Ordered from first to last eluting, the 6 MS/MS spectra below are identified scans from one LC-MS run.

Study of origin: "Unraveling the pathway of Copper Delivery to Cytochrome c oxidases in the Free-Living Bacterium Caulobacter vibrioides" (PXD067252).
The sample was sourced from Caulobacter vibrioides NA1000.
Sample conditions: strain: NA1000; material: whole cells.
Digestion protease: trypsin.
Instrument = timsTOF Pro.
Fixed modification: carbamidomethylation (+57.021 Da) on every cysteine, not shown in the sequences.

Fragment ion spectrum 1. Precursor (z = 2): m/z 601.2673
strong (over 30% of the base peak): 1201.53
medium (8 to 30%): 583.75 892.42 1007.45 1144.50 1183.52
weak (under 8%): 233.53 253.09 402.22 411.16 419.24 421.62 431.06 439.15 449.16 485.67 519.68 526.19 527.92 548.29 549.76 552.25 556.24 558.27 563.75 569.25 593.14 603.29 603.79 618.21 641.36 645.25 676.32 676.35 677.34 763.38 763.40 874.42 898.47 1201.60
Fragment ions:
419.24 → y3 +MLR
548.29 → y4 +E
676.35 → y5 +Q
763.38 → y6 +S
892.42 → y7 +E
1007.45 → y8 +D
1144.50 → y9 +H
526.19 → b5
874.42 → y7-H2O
563.75 → y9-H2O++
1201.53 → precursor
Matches:
#1 GHDESQEMLR, 99%
Precursor mass error: +0.6 ppm; Species: Caulobacter vibrioides; Precursor neutral mass: 1200.520 Da; Order not shown by the fragments: M8-R10

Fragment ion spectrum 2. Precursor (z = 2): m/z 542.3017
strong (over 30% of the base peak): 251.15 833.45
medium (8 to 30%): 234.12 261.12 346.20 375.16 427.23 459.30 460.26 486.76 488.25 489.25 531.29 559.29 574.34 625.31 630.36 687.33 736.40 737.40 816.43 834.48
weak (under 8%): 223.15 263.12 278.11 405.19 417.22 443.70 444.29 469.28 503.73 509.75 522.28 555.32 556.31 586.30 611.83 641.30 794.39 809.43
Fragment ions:
346.20 → y3 +AQK
459.30 → y4 +I
736.40 → y6 +YN
833.45 → y7 +P
251.15 → b2 +LH
625.31 → b5 +PYN
809.43 → b7 +IA
556.31 → y5-NH3
816.43 → y7-NH3
261.12 → internal PY
278.11 → internal YN
375.16 → internal PYN
427.23 → internal NIAQ
488.25 → internal PYNI
559.29 → internal PYNIA
Matches:
#1 LHPYNIAQK, 99%
Precursor mass error: +1.4 ppm; Species: Caulobacter vibrioides; Precursor neutral mass: 1082.589 Da; Order not shown by the fragments: L1-H2, Y4-N5, Q8-K9

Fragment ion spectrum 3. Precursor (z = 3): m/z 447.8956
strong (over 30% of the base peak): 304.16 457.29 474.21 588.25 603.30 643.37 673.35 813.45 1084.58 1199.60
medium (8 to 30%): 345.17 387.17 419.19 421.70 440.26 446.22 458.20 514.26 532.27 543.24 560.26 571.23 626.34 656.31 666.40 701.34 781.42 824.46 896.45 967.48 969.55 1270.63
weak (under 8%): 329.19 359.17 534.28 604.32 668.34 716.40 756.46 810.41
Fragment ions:
304.16 → y2 +ER
419.19 → y3 +D
532.27 → y4 +L
603.30 → y5 +A
716.40 → y6 +I
813.45 → y7 +P
969.55 → y8 +R
1084.58 → y9 +D
1199.60 → y10 +D
1270.63 → y11 +A
810.41 → b8
514.26 → y4-H2O
534.28 → y9-NH3++
387.17 → internal DDR
458.20 → internal ADDR
Matches:
#1 AADDRPIALDER, 99%
Precursor mass error: -2.6 ppm; Species: Caulobacter vibrioides; Precursor neutral mass: 1340.665 Da; Order not shown by the fragments: E11-R12
Likely co-fragmented peptide: RMGENLWGRPK [z=3] - b3 345.17, y4 457.29, b4 474.21, b5 588.25, y5 643.37, b6 701.34

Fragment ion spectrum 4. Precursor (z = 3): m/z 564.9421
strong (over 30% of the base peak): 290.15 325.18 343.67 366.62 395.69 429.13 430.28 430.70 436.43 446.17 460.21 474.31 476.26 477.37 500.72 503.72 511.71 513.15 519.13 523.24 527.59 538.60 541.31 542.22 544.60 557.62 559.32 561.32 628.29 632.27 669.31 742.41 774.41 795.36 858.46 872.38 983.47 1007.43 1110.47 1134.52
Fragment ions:
430.28 → y4
559.32 → y5 +E
774.41 → y8 +SGA
460.21 → b7++
503.72 → b8++ +S
1134.52 → b10 +GA
632.27 → b11++ +E
541.31 → y5-H2O
523.24 → b9-H2O++
429.13 → internal MHC
542.22 → internal LMHC
Matches:
#1 ILMHCYTSGAELAAR, 90%
Precursor mass error: -4.6 ppm; Species: Caulobacter vibrioides; Precursor neutral mass: 1691.804 Da; Order not shown by the fragments: I1-T7, G9-A10, L12-R15

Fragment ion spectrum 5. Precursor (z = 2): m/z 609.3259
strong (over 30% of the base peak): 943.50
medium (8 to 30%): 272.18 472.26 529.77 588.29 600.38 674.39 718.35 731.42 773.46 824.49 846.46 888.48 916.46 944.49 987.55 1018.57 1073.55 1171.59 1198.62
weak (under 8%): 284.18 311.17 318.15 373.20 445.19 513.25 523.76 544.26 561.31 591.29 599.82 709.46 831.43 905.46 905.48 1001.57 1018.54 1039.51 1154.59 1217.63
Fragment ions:
561.31 → y5
674.39 → y6 +L
773.46 → y7 +V
888.48 → y8 +D
1001.57 → y9 +I
445.19 → b4
544.26 → b5 +V
709.46 → y7-CH4SO
824.49 → y8-CH4SO
Matches:
#1 DTIDVLM[Oxidation]VAPK, 90%
Precursor mass error: -0.1 ppm; Species: Caulobacter vibrioides; Precursor neutral mass: 1216.637 Da; Order not shown by the fragments: D1-T2, M7-K11

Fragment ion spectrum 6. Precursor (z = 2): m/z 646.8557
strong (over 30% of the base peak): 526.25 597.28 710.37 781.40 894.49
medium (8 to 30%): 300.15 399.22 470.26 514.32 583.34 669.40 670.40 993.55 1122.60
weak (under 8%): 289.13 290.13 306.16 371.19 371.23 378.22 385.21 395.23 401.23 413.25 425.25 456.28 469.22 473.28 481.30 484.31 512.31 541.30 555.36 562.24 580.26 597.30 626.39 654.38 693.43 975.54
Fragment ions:
306.16 → y2 +MR
469.22 → y3 +Y
526.25 → y4 +G
597.28 → y5 +A
710.37 → y6 +L
781.40 → y7 +A
894.49 → y8 +I
993.55 → y9 +V
1122.60 → y10 +E
300.15 → b3 +GIE
399.22 → b4 +V
512.31 → b5 +I
583.34 → b6 +A
289.13 → y2-NH3
580.26 → y5-NH3
484.31 → a5
Matches:
#1 GIEVIALAGYMR, 99%
Precursor mass error: +0.8 ppm; Species: Caulobacter vibrioides; Precursor neutral mass: 1291.697 Da; Order not shown by the fragments: G1-I2, M11-R12